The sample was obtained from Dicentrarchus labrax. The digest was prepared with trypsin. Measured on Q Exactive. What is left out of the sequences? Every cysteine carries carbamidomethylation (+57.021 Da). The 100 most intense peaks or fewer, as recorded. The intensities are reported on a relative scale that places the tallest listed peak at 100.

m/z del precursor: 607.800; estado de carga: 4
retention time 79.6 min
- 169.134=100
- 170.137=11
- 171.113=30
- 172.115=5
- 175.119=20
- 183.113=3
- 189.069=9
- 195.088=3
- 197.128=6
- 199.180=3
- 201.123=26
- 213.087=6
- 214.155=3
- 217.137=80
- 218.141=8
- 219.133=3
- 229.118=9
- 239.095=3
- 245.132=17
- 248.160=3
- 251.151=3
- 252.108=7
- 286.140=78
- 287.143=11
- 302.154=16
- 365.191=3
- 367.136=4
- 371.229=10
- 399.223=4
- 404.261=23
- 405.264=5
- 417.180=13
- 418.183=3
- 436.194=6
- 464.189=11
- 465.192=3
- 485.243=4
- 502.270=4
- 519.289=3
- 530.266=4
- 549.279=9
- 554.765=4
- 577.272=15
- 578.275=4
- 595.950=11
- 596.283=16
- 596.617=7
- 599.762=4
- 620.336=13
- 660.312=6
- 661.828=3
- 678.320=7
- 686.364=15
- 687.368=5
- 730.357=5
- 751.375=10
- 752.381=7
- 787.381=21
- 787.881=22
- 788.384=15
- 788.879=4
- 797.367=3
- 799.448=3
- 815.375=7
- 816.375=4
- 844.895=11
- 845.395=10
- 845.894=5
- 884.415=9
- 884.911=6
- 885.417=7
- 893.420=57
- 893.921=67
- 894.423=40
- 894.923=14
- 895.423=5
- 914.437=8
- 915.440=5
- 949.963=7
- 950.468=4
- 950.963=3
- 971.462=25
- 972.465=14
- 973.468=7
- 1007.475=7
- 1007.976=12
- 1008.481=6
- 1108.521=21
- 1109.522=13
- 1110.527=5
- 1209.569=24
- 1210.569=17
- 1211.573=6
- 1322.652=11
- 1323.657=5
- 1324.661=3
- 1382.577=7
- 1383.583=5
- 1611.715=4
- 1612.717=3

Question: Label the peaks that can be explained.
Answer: a2 217.137, internal-GLD 286.140, y16++ isotope 893.921, y16++ 893.420, y16++ 2nd isotope 894.423, internal-GL 171.113, internal-LD-CO 201.123, y8 971.462, y10 1209.569, y3 404.261, y14++ isotope 787.881, y14++ 787.381, y9 1108.521, y1 175.119, b2 245.132, y10 isotope 1210.569, b3 302.154, y10-H2O++ 596.283, internal-PDGGHL 577.272, y14++ 2nd isotope 788.384, y16++ 3rd isotope 894.923, y8 isotope 972.465, y9 isotope 1109.522, y5 620.336, internal-MGLD 417.180, y18++ isotope 1007.976, y15++ 844.895, y16+++ 595.950, internal-GLD isotope 287.143, internal-PDGGH 464.189, y11 1322.652, y6 751.375, y15++ isotope 845.395, y16-H2O++ 884.415, internal-LD 229.118, internal-MG 189.069, a2 isotope 218.141, y7 914.437, y8 2nd isotope 973.468, internal-GGH 252.108, y17++ 949.963, y16-H2O++ 2nd isotope 885.417, y18++ 1007.475, y6 isotope 752.381, y18++ 2nd isotope 1008.481, y10 2nd isotope 1211.573, internal-PD 213.087, y16-H2O++ isotope 884.911, y11 isotope 1323.657, y15++ 2nd isotope 845.894, internal-GL isotope 172.115, y9 2nd isotope 1110.527, y12++ 730.357, y3 isotope 405.264, y7 isotope 915.440, y9++ 554.765, a5 502.270, internal-GLDL 399.223, y17++ isotope 950.468, y14++ 3rd isotope 788.879, internal-DGGH 367.136, b5 530.266, internal-PDGGHL isotope 578.275, internal-PDGGH isotope 465.192, y4 519.289, y17++ 2nd isotope 950.963, internal-MGLD isotope 418.183, internal-GGHL 365.191, y11 2nd isotope 1324.661, y11++ 661.828, internal-GH 195.088, internal-HL 251.151

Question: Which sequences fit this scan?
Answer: IMGLDLPDGGHLTHGYMTDTKR (prob. 0.99)